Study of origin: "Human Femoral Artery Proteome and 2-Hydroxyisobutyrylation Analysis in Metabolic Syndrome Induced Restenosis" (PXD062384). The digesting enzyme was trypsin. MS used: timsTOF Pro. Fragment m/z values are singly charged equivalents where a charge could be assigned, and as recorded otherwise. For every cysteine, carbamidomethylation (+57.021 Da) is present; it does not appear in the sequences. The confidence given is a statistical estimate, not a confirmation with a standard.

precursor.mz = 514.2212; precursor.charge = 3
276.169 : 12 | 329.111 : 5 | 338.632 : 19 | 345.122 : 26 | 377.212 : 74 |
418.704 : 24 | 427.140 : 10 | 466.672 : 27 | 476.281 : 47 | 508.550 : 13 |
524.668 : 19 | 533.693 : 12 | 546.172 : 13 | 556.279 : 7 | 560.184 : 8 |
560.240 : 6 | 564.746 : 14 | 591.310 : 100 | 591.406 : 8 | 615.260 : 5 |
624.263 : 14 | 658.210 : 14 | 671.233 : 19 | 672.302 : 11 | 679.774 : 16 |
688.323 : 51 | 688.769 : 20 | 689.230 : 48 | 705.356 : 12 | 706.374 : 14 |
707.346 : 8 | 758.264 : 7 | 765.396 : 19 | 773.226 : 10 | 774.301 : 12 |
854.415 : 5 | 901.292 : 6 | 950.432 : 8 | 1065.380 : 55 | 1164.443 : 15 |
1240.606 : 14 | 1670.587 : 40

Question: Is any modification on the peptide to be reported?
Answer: Yes, it carries deamidation on N5.

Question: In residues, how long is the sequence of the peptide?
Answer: Residues: 12.

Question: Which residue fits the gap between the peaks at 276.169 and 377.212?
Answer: Difference 101.043, in line with threonine (T) (residue mass 101.048).

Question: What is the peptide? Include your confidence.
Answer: FEHCN(+0.98)FNDVTTR
Conf.: high, 95%
Could also be: none in contention

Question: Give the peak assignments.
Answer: 276.169 y2+; 345.122 b5++; 377.212 y3+; 427.140 int(EHC); 466.672 b7-H2O++; 476.281 y4+; 508.550 parent-NH3+++; 524.668 b8-NH3++; 591.310 y5+; 624.263 y10-NH3++; 671.233 b5-H2O+; 688.323 y6-NH3+; 688.769 y11-NH3++; 689.230 b5+; 705.356 y6+; 950.432 y8-NH3+; 1065.380 b8+; 1164.443 b9+

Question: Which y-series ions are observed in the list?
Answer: y2, y3, y4, y5 and y6.